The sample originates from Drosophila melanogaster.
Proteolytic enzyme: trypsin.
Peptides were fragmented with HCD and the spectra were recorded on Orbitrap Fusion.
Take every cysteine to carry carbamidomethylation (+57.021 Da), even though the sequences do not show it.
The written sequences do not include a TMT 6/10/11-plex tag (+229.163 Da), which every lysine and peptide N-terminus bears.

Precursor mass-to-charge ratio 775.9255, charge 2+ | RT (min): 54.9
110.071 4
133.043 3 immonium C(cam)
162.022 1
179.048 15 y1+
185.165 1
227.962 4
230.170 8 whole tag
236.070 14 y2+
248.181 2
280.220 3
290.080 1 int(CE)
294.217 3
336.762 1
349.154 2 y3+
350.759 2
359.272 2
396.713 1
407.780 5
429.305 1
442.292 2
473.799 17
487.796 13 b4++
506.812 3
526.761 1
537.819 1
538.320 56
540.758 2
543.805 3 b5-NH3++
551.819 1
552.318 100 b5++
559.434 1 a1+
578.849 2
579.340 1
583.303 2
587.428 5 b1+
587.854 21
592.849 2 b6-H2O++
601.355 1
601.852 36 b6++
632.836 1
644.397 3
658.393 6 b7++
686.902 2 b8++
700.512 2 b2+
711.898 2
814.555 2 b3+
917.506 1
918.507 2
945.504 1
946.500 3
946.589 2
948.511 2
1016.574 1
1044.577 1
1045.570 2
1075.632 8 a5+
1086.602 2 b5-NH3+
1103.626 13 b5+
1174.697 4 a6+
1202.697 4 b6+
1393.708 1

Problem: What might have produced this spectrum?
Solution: KINCEVIGC 99%